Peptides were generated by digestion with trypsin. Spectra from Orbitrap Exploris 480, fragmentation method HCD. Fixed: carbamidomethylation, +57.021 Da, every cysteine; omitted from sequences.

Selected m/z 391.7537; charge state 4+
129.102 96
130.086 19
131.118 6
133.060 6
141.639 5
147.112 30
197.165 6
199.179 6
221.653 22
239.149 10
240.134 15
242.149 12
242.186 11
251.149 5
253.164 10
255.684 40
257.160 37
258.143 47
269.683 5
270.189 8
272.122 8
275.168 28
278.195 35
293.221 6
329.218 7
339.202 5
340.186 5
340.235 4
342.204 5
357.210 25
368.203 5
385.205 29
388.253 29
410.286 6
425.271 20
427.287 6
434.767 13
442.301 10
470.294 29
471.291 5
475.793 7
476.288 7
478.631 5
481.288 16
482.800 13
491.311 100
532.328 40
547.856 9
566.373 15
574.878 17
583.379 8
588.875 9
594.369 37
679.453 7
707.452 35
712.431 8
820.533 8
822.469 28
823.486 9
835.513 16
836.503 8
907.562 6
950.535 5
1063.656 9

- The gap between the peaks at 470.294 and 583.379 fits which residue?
  The gap is 113.085, which matches leucine or isoleucine (L/I), residue mass 113.084.

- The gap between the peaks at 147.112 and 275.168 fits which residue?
  Gap of 128.056 observed, consistent with residue mass 128.059 for glutamine (Q).

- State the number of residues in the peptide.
  It contains 13 residues.

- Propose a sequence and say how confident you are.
  - LKDLLIRPNIIQK, 99%

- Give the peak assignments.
  129.102,y1-H2O
130.086,y1-NH3
147.112,y1
242.149,int(IQ)
242.186,b2
257.160,y2-H2O
258.143,y2-NH3
270.189,int(IR)
275.168,y2
329.218,a3
339.202,b3-H2O
340.186,b3-NH3
357.210,b3
368.203,int(RPN)
388.253,y3
434.767,y7^2+
442.301,a4
470.294,b4
481.288,int(IRPN)
482.800,y8-NH3^2+
491.311,y8^2+
532.328,b9^2+
547.856,y9^2+
583.379,b5
588.875,b10^2+
712.431,y6
1063.656,b9